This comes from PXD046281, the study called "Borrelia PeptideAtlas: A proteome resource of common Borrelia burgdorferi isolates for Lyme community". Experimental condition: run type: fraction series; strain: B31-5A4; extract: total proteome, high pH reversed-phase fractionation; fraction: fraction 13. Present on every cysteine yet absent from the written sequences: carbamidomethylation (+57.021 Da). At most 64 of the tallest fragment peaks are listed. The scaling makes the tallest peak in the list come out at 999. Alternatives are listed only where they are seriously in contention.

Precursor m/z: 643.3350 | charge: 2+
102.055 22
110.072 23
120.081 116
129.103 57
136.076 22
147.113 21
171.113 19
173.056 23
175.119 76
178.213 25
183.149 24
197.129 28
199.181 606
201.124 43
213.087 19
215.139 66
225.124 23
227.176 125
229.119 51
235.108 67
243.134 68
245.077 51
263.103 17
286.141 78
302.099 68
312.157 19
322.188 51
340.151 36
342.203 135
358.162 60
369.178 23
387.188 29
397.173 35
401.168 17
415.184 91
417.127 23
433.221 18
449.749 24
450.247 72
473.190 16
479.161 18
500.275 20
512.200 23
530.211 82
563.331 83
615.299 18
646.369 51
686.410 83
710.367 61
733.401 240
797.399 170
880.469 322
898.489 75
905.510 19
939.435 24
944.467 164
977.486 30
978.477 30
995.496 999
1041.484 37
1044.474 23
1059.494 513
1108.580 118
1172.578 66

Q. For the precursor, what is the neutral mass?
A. The expression (m/z − 1.00728) × 2 evaluates to 1284.655 Da.

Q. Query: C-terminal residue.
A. Arginine, written R.

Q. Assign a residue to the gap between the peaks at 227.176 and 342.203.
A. It works out to 115.027, which fits aspartate (D) (residue mass 115.027).

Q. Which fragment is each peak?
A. {"175.12": "y1 +R", "322.19": "y2 +F", "450.25": "y3 +Q", "563.33": "y4 +I", "710.37": "y5 +M[+15.9949]", "797.40": "y6 +S", "944.47": "y7 +F", "1059.49": "y8 +D", "1172.58": "y9 +I", "227.18": "b2 +II", "342.20": "b3 +D", "433.22": "y3-NH3", "646.37": "y5-CH4SO", "733.40": "y6-CH4SO", "880.47": "y7-CH4SO", "995.50": "y8-CH4SO", "1041.48": "y8-H2O", "1108.58": "y9-CH4SO", "199.18": "a2", "201.12": "int(ID-CO)", "229.12": "int(ID)", "235.11": "int(FS)", "263.10": "int(DF)", "120.08": "imm. F"}

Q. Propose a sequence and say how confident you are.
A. IIDFSM[+15.9949]IQFR
Conf.: 0.99